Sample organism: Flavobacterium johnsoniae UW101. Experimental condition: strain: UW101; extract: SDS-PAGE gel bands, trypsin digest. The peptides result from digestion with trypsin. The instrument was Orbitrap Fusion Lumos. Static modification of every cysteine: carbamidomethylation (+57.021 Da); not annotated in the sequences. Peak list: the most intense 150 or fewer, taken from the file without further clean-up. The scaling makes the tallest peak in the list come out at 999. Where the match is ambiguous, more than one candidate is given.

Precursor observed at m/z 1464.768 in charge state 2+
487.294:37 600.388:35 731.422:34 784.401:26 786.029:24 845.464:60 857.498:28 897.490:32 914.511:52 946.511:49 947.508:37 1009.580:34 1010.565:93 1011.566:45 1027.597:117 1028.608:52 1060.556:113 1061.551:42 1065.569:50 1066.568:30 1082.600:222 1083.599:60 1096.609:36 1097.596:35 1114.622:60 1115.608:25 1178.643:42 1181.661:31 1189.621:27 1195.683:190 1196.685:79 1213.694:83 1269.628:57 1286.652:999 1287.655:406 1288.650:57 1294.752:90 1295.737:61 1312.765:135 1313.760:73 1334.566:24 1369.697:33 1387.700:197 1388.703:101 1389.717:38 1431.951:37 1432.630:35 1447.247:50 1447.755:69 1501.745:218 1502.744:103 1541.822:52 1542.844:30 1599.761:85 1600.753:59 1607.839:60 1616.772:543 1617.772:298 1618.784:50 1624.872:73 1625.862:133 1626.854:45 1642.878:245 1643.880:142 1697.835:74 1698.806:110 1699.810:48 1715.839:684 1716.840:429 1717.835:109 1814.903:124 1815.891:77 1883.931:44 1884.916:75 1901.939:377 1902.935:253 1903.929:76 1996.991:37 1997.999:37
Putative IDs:
1. GLNQIFQLLSVVDNTPENTNMIQALR: 99%
Mods: none
Molecular formula: C127H210N36O41S
Theoretical neutral mass: 2927.5175 Da
Share of listed intensity explained: 88%
Bond coverage: 14 of 25
Neutral mass: 2927.521 Da
Residues whose order the peaks leave open: G1-L8, P16-E17, Q23-R26
Fragment assignments:
y11 1286.652
y15 1715.839
y14 1616.772
y15 13C 1716.840
y11 13C 1287.655
y17 1901.939
y14 13C 1617.772
y17 13C 1902.935
b15 1642.878
y13 1501.745
y12 1387.700
b11-H2O 1195.683
b15 13C 1643.880
b12 1312.765
b15-NH3 1625.862
y16 1814.903
b9 1027.597
y9 1060.556
y15-NH3 1698.806
y15 13C2 1717.835
y13 13C 1502.744
y12 13C 1388.703
b9-NH3 1010.565
b12-H2O 1294.752
b11 1213.694
b11-H2O 13C 1196.685
y16 13C 1815.891
y17 13C2 1903.929
y17-NH3 1884.916
y15-H2O 1697.835
b15-H2O 1624.872
b12 13C 1313.760
b12-NH3 1295.737
y7 845.464
b10 1114.622
y11 13C2 1288.650
y11-NH3 1269.628
b14 1541.822
b8 914.511
b9 13C 1028.608
y14 13C2 1618.784
y8 946.511
y15-NH3 13C 1699.810
b15-NH3 13C 1626.854
b9-NH3 13C 1011.566
y17-H2O 1883.931
y9 13C 1061.551
y12 13C2 1389.717
y4 487.294
y8 13C 947.508
b10-H2O 1096.609
y5 600.388
b10-NH3 1097.596
y6 731.422
b9-H2O 1009.580
y12-H2O 1369.697
b8-NH3 897.490
b7-NH3 784.401